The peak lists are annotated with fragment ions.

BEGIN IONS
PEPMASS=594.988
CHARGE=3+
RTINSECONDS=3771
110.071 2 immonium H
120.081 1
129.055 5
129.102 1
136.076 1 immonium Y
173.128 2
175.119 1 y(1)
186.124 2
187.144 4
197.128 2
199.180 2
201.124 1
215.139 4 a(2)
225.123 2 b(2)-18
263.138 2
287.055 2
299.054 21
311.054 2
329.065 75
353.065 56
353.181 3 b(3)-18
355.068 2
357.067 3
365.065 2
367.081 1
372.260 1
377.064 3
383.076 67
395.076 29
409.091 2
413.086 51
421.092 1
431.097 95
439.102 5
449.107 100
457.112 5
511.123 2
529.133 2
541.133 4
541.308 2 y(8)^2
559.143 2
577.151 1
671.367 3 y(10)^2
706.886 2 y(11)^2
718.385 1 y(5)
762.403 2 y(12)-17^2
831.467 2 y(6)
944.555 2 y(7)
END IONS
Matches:
1. ELQAPYHLLK(gg)ETAR: 90%
Mods: a diglycine remnant of ubiquitin on K10
Molecular formula: C79H127N23O24
Theoretical neutral mass: 1781.9424 Da
Bond coverage: 7 of 13
Precursor neutral mass: 1781.942 Da

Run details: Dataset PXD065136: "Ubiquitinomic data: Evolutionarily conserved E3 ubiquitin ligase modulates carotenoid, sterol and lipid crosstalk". This sample is of Phaffia rhodozyma origin. The study asks how the E3 ubiquitin ligase PTR1 regulates carotenoid, sterol and lipid metabolism in the astaxanthin-producing yeast Xanthophyllomyces dendrorhous. Ubiquitinated peptides from wild-type strain CBS 6938 cells were compared with those from a PTR1-disrupted mutant. Conditions of this sample: strain: CBS 6938; material: cells; time: 12 h culture; extract: K-ε-GG ubiquitin remnant peptide enrichment. Proteins were cut into peptides with trypsin. Instrument used: Q Exactive HF-X. Fragmentation used: HCD.